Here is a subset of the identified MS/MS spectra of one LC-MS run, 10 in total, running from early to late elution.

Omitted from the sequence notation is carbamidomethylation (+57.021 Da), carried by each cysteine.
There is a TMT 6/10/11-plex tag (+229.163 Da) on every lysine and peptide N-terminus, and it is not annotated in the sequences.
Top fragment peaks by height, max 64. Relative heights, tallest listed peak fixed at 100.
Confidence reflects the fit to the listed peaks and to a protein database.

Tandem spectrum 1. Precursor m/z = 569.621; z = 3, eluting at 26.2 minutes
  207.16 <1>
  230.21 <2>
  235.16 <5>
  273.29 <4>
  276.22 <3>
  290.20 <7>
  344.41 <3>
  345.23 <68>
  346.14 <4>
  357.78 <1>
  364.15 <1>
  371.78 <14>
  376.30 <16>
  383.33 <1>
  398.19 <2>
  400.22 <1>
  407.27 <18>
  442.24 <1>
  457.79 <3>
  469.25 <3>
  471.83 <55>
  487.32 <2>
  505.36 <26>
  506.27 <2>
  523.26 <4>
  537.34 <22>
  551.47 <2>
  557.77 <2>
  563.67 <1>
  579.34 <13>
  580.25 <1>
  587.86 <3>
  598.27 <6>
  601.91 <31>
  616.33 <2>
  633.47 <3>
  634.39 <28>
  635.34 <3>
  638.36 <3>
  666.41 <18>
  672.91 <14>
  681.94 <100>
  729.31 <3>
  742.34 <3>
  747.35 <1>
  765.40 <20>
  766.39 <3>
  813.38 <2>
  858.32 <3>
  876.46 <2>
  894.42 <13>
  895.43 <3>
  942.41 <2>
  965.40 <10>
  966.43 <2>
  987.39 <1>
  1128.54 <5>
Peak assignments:
y1	376.30
y2	505.36
y3	634.39
y4	765.40
y5	894.42
y6	965.40
y7	1128.54
y8(2+)	633.47
y9(2+)	681.94
b1	345.23
b2	442.24
b3	579.34
b3(2+)	290.20
b4	742.34
b4(2+)	371.78
b5	813.38
b5(2+)	407.27
b6	942.41
b6(2+)	471.83
b7(2+)	537.34
b8(2+)	601.91
b9(2+)	666.41
y3-H2O	616.33
y5-H2O	876.46
y9-H2O(2+)	672.91
b5-H2O(2+)	398.19
y2+i	506.27
b3+i	580.25
y3+i	635.34
y4+i	766.39
y5+i	895.43
y6+i	966.43
Possible sequences: {"DPHYAEMEEK": "confident"}
Formula: C69[13C]8H117N15[15N]2O24S
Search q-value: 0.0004
Source protein: Chromodomain-helicase-DNA-binding protein 3 (CHD3, Q12873)
Location: 611-620
Taxon: Homo sapiens

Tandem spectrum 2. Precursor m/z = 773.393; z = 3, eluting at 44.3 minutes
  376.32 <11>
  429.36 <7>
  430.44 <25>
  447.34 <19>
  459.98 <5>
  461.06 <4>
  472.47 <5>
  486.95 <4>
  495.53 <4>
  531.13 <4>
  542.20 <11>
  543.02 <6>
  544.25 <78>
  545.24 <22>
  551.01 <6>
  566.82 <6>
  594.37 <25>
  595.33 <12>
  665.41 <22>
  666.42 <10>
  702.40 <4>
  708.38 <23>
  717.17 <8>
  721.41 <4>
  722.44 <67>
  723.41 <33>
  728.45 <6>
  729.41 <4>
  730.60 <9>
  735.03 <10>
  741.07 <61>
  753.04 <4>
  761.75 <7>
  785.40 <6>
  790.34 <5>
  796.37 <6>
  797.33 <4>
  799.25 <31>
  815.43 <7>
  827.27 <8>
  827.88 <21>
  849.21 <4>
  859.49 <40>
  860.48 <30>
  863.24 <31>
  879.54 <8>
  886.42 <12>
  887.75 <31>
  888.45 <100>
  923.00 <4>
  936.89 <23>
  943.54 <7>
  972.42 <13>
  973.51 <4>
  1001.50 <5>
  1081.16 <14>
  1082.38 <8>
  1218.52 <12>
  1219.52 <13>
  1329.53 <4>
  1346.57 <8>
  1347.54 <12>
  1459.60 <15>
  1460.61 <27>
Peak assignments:
y1	376.32
y2	447.34
y3	594.37
y4	665.41
y5	722.44
y6	859.49
y6(2+)	430.44
y7(2+)	486.95
y8(2+)	551.01
y13(2+)	796.37
y15(2+)	887.75
b3	544.25
b5	728.45
b6	815.43
b7	886.42
b8	943.54
b10	1218.52
b11	1346.57
b12	1459.60
b12(2+)	730.60
b13(2+)	799.25
b14(2+)	827.27
b15(2+)	863.24
b11-NH3	1329.53
b12-H2O(2+)	721.41
b17(2+) or y7	972.42
b3+i	545.24
y3+i	595.33
y4+i	666.42
y5+i	723.41
b5+i	729.41
Possible sequences: {"AQDPSSAGCDQIHGAFAK": "confident"}
Formula: C93[13C]8H158N26[15N]2O32S
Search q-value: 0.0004
Source protein: Protein PRR14L (PRR14L, Q5THK1)
Location: 1495-1512
Taxon: Homo sapiens

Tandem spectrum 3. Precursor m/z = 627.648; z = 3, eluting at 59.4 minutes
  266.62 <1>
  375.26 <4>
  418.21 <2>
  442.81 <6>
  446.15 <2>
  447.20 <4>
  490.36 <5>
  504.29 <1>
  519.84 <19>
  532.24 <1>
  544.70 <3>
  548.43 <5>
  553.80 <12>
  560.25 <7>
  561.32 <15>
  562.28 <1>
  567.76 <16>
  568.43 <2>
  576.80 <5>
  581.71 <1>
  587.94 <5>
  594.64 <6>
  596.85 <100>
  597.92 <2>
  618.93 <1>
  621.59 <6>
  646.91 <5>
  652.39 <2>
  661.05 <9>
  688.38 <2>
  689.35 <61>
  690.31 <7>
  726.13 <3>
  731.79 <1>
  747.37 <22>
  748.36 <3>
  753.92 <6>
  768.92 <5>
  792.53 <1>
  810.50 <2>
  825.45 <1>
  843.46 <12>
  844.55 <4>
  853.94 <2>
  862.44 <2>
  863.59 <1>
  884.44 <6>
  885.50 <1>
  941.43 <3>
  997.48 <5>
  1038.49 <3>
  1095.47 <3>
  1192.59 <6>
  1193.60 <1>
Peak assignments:
y3	375.26
y4	504.29
y5	561.32
y6	747.37
y7	884.44
y7(2+)	442.81
y8	941.43
y9	1038.49
y9(2+)	519.84
y10	1095.47
y10(2+)	548.43
y11	1192.59
y11(2+)	596.85
b2	447.20
b3	560.25
b6	843.46
b8	997.48
b9(2+)	567.76
b10(2+)	661.05
b12(2+)	753.92
b13(2+)	810.50
b14(2+)	853.94
b8-H2O(2+)	490.36
b4 or b11(2+)	689.35
y5+i	562.28
y6+i	748.36
b6+i	844.55
y7+i	885.50
y11+i	1193.60
Possible sequences: {"GCIEPGPGHWGELSR": "confident"}
Formula: C79[13C]4H126N23[15N]O24S
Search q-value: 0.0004
Source protein: Coiled-coil domain-containing protein 97 (CCDC97, Q96F63)
Location: 16-30
Taxon: Homo sapiens

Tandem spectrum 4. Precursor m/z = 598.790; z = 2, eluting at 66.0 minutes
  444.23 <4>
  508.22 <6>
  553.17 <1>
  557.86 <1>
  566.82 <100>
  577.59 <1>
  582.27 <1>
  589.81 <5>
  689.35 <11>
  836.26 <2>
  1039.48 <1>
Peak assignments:
y3	508.22
b4	689.35
precursor-H2O(2+)	589.81
Possible sequences: {"WSADM[+15.9949]WR": "probable"}
Formula: C51[13C]4H78N13[15N]O14S
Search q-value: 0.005
Source protein: N-terminal kinase-like protein (SCYL1, Q96KG9)
Location: 201-207
Taxon: Homo sapiens

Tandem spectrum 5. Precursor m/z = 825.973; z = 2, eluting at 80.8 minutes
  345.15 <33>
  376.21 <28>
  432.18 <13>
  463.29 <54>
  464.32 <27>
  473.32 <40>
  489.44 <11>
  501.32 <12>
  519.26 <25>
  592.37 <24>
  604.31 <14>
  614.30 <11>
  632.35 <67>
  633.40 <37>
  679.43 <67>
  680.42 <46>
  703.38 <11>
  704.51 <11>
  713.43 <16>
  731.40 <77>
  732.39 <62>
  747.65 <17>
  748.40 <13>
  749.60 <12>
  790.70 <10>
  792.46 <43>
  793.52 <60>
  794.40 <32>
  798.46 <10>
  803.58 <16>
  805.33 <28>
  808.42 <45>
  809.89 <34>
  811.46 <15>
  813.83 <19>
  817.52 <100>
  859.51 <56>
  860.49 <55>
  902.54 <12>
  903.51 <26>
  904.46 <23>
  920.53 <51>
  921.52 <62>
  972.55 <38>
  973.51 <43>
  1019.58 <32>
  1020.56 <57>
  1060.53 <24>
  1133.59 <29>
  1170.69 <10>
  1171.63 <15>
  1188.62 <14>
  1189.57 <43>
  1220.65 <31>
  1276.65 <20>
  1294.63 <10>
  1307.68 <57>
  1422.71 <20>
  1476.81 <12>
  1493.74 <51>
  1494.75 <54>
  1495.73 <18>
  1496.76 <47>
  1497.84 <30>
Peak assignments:
y1	376.21
y2	463.29
y3	592.37
y4	679.43
y5	792.46
y6	920.53
y7	1019.58
b1	345.15
b2	432.18
b3	519.26
b4	632.35
b5	731.40
b6	859.51
b7	972.55
b9	1188.62
y6-H2O	902.54
y6-NH3	903.51
b4-H2O	614.30
b5-H2O	713.43
b9-H2O	1170.69
b9-NH3	1171.63
a4	604.31
a5	703.38
b3-H2O or y7-H2O(2+)	501.32
Possible sequences: {"DSSLVQLSESK": "confident"}
Formula: C65[13C]8H125N15[15N]2O25
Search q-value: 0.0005
Source protein: Calcium-binding and coiled-coil domain-containing protein 1 (CALCOCO1, Q9P1Z2)
Location: 459-469
Taxon: Homo sapiens

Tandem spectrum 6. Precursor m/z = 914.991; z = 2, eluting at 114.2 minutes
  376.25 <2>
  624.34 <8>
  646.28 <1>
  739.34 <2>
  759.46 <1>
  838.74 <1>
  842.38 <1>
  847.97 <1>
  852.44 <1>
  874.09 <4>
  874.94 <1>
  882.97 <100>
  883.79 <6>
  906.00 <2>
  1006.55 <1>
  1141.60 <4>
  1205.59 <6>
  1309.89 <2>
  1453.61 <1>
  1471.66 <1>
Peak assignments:
y1	376.25
y3	624.34
y4	739.34
b3	646.28
b8	1205.59
Possible sequences: {"QQCLM[+15.9949]ALDTFK": "probable"}
Formula: C74[13C]8H135N17[15N]2O23S2
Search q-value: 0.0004
Source protein: CCAAT/enhancer-binding protein zeta (CEBPZ, Q03701)
Location: 280-290
Taxon: Homo sapiens

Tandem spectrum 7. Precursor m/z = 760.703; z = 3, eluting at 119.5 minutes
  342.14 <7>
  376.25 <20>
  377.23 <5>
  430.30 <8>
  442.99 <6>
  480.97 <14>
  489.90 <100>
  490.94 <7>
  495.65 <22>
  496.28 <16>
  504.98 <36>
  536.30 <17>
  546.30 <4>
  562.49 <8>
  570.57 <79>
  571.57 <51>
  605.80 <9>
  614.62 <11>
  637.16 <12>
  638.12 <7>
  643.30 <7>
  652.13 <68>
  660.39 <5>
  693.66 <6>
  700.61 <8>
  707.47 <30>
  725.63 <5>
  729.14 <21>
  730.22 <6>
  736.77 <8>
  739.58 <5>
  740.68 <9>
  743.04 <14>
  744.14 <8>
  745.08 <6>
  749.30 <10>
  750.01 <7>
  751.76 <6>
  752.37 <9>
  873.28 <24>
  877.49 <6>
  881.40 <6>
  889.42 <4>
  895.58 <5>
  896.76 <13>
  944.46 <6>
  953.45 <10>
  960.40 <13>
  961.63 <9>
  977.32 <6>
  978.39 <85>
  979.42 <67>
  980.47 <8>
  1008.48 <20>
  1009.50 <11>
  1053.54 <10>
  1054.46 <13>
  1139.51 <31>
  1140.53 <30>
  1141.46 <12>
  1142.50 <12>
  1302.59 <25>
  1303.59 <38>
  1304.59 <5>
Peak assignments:
y1	376.25
y2	536.30
y4	752.37
y5	881.40
y6	978.39
y6(2+)	489.90
y10(2+)	736.77
b4	707.47
b7	1008.48
b7(2+)	504.98
b8	1139.51
b8(2+)	570.57
b9	1302.59
b9(2+)	652.13
b10(2+)	700.61
b13(2+)	873.28
b6-H2O	877.49
b7-H2O(2+)	495.65
y8(2+) or y3	637.16
y1+i	377.23
y6+i	979.42
b7+i	1009.50
Possible sequences: {"NFTDTSLMYPEDTCK": "confident"}
Formula: C93[13C]8H156N20[15N]2O33S2
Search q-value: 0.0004
Source protein: Homeobox protein TGIF1 (TGIF1, Q15583)
Location: 336-350
Taxon: Homo sapiens

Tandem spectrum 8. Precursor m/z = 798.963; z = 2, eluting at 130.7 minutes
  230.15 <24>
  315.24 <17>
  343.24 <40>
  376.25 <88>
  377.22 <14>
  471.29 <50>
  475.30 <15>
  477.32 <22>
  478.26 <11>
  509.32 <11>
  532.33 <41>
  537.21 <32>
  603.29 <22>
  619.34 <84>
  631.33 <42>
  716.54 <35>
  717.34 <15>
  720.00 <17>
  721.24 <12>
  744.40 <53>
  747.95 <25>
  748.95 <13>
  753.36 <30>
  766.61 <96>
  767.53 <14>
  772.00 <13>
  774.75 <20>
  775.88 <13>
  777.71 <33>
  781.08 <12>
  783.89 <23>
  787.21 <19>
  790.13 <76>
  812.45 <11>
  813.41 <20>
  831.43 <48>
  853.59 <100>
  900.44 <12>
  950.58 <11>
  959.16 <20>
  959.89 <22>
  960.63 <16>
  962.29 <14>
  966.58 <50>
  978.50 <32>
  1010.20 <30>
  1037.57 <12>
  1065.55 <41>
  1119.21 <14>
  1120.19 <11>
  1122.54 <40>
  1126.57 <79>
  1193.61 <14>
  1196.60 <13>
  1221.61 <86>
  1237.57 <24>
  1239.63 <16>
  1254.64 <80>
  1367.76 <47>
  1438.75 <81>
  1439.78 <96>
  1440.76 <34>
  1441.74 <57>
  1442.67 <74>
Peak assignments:
y1	376.25
y2	475.30
y3	532.33
y4	619.34
y5	766.61
y6	853.59
y7	966.58
y8	1126.57
y9	1254.64
b1	343.24
b2	471.29
b3	631.33
b4	744.40
b5	831.43
b6	978.50
b7	1065.55
b8	1122.54
b9	1221.61
y9-NH3	1237.57
b5-H2O	813.41
a1	315.24
a3	603.29
a7	1037.57
a9	1193.61
precursor-H2O(2+)	790.13
y1+i	377.22
y5+i	767.53
Possible sequences: {"LQCLSFSGVK": "confident"}
Formula: C66[13C]8H123N15[15N]2O19S
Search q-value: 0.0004
Source protein: Intraflagellar transport protein 122 homolog (IFT122, Q9HBG6)
Location: 454-463
Taxon: Homo sapiens

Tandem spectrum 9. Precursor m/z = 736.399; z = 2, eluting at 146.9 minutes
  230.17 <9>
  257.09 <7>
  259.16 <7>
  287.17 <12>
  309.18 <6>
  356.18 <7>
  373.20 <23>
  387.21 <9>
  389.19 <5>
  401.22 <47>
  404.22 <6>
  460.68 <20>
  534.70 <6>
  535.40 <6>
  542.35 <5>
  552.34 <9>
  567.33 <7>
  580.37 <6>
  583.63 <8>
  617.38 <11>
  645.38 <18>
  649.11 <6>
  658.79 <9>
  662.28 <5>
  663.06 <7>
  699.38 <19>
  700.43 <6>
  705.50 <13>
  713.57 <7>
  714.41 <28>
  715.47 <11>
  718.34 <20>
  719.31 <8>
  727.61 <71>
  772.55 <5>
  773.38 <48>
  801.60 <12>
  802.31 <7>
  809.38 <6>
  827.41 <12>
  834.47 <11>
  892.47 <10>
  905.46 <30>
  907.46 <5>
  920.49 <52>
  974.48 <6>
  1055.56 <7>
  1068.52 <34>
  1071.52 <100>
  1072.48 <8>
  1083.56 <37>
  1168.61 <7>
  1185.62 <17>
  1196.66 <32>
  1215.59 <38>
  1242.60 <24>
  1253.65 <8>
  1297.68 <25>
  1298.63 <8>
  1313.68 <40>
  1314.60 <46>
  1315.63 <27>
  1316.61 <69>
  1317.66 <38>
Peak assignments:
y3	389.19
y4	552.34
y5	699.38
y6	827.41
y7	974.48
y8	1071.52
y9	1185.62
b1	287.17
b2	401.22
b4	645.38
b5	773.38
b6	920.49
b7	1083.56
b8	1196.66
b9	1297.68
y4-NH3	535.40
y6-H2O	809.38
a2	373.20
a4	617.38
a6	892.47
a7	1055.56
precursor-H2O(2+)	727.61
y5+i	700.43
y8+i	1072.48
b9+i	1298.63
Possible sequences: {"GNPFQFYLTR": "confident"}
Formula: C67[13C]4H103N16[15N]O17
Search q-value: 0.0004
Source protein: Tyrosyl-DNA phosphodiesterase 1 (TDP1, Q9NUW8)
Location: 161-170
Taxon: Homo sapiens

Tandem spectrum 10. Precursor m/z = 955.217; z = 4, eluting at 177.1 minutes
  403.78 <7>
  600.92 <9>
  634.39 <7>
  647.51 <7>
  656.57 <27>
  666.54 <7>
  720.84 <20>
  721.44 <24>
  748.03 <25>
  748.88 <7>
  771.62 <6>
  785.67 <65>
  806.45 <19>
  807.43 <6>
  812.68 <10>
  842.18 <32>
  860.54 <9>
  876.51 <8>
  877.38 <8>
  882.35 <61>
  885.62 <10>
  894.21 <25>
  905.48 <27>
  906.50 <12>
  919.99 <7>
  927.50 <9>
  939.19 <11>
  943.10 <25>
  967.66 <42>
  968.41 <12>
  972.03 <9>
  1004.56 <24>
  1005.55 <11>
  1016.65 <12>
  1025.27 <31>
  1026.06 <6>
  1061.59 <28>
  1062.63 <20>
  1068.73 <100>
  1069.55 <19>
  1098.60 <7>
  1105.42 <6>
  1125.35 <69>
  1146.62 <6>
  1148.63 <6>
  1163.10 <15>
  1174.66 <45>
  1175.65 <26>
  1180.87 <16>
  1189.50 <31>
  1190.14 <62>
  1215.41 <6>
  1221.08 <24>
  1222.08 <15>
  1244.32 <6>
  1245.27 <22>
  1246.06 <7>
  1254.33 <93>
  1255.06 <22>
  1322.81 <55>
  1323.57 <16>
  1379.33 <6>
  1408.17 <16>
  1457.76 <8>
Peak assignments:
y3	634.39
y5	860.54
y8(2+)	600.92
y9(2+)	666.54
y10(2+)	748.03
y11(2+)	812.68
y12(2+)	894.21
y13(2+)	967.66
y14(2+)	1025.27
y15(2+)	1068.73
y16(2+)	1125.35
y17(2+)	1189.50
y18(2+)	1254.33
y19(2+)	1322.81
y19(3+)	882.35
y20(2+)	1379.33
y20(3+)	919.99
y21(3+)	939.19
y22(3+)	972.03
b5	806.45
b5(2+)	403.78
b6	905.48
b7	1004.56
b8	1061.59
b9	1174.66
b10(2+)	656.57
b11(2+)	720.84
b12(2+)	785.67
b13(2+)	842.18
b14(2+)	885.62
b15(2+)	943.10
b19(2+)	1244.32
b26(3+)	1105.42
y18-H2O(2+)	1245.27
a9	1146.62
y6 or b16(2+)	1016.65
b5+i	807.43
b6+i	906.50
b7+i	1005.55
b8+i	1062.63
b9+i	1175.65
Possible sequences: {"NYNQGVVGLHEEISDFYEYMSPRPEEEK": "confident"}
Formula: C164[13C]8H255N39[15N]2O55S
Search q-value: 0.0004
Source protein: Terminal nucleotidyltransferase 4B (TENT4B, Q8NDF8)
Location: 112-139
Taxon: Homo sapiens

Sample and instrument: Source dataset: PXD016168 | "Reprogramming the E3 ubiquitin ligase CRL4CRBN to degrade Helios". Origin (species): Homo sapiens. Conditions of this sample: run type: fraction series; strain: Jurkat; material: cells; health: T-cell acute lymphoblastic leukemia cell line; time: 4 hours; tmt channels: vehicle (DMSO) x3, ALV1 1 µM, ALV2 1 µM; fraction: 2. Protease used: trypsin. Instrument: Orbitrap Fusion Lumos; fragmentation: CID. Fragment tolerance: 0.5 m/z.